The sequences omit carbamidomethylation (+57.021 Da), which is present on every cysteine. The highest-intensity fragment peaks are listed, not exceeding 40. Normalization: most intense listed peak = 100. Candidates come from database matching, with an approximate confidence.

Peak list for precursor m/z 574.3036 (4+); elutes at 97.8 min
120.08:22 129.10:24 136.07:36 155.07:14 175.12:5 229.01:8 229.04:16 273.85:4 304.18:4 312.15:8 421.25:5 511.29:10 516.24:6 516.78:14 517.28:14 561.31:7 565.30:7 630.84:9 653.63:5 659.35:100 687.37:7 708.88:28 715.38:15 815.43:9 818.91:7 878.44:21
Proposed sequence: KAPVDFGYVGIDSILEQMRR
Reliability: 0.90
Could also be: none close
Modifications: none; Formula: C102H164N28O30S; Calculated monoisotopic mass: 2293.1889 Da; Cleavages seen: 8 of 19; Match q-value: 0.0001; Observed mass: 2293.185 Da; Residues whose order the peaks leave open: K1-D5, I11-D12, S13-R19
Ion assignments: 120.08: imm(F), 136.07: imm(Y), 175.12: y1, 312.15: int. PVD, 511.29: b5, 516.24: int. PVDFG, 516.78: y8++, 517.28: y8++ isotope, 565.30: b11-H2O++, 630.84: y10++, 659.35: y11++, 708.88: y12++, 715.38: b7, 815.43: y6-NH3, 818.91: y14++, 878.44: b8

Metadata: This one is from Homo sapiens. The proteins underwent Lys-N digestion. The spectra come from Orbitrap Eclipse, and fragmentation was by HCD.